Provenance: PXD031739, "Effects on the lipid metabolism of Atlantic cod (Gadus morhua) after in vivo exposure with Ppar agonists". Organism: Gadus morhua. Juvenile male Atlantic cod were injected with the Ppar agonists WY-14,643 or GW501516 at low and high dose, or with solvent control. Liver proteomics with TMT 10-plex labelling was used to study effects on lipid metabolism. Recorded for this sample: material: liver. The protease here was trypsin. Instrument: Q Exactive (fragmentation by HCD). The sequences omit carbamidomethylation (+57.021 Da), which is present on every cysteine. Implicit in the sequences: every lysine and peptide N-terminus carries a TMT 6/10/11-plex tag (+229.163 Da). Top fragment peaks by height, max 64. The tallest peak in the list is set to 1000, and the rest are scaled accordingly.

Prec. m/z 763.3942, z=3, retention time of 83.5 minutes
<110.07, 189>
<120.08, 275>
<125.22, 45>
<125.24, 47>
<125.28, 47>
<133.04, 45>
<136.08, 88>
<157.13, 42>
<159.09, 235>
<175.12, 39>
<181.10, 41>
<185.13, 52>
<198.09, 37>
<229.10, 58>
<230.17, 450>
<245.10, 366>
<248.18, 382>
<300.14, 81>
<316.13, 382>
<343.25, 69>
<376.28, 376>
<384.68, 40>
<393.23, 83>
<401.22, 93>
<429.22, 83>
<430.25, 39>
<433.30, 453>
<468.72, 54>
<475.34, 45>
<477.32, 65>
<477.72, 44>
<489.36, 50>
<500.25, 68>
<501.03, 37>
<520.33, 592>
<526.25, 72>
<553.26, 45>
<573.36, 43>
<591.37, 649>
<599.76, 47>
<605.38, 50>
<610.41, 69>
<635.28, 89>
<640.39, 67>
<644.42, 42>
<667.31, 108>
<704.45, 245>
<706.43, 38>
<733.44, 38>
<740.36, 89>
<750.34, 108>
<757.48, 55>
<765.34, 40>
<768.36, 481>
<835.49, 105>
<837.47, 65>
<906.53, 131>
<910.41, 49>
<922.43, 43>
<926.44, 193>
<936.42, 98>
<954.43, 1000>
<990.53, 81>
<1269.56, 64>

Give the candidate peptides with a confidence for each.
YCNTWPM[Oxidation]AIAMLASGK (99%)

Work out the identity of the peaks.
133.04 C(cam) immonium
136.08 Y immonium
157.13 int. AI-CO
159.09 W immonium
185.13 int. AI
230.17 cleaved tag
245.10 int. PM[Oxidation]
316.13 int. PM[Oxidation]A
376.28 y1
393.23 b1
429.22 int. PM[Oxidation]AI
433.30 y2
500.25 int. PM[Oxidation]AIA
520.33 y3
553.26 b2
573.36 y4-H2O
591.37 y4
667.31 b3
704.45 y5
740.36 a4
750.34 b4-H2O
768.36 b4
835.49 y6
906.53 y7
926.44 a5
936.42 b5-H2O
954.43 b5
1269.56 b8